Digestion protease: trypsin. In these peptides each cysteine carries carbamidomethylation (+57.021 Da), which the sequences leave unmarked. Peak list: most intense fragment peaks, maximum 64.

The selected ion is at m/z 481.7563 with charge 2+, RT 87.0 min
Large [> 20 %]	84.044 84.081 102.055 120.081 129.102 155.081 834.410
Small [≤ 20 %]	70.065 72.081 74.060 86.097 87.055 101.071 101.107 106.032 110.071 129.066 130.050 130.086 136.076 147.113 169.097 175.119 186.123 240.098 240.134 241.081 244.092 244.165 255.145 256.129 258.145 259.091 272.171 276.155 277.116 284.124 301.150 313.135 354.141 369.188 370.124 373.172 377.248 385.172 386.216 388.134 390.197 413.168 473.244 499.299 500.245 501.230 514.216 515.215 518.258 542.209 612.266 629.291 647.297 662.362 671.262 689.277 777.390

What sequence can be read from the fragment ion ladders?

With a charge of 2+, the precursor at m/z 481.7563 amounts to 961.498 Da as a neutral molecule.

y ladder from the C-terminus, baseline water + proton = 19.018:
y1 175.119: +156.101 = R
y2 272.171: +97.052 = P
y3 386.216: +114.045 = N
y4 499.299: +113.083 = L/I
y5 662.362: +163.063 = Y
y6 777.390: +115.028 = D
y7 834.410: +57.020 = G
End of the y ladder to MH+: 128.10 = K

Reading from the N-terminal end, the b series starts at a proton (1.007):
b2 186.123: +185.116 = possibly G + K
b3 301.150: +115.027 = D

The spectrum is assigned to KGDYINPR, calculated mass 961.498 Da. The mass differences alone cannot distinguish L from I.

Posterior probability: 99%
Fragment assignments:
175.12	y1
272.17	y2
386.22	y3
499.30	y4
662.36	y5
777.39	y6
834.41	y7
186.12	b2
301.15	b3
255.15	y2-NH3
369.19	y3-NH3
169.10	b2-NH3
284.12	b3-NH3
101.11	a1
473.24	prec-NH3++
70.07	imm P
84.08	imm K-NH3
86.10	imm L/I
87.06	imm N
136.08	imm Y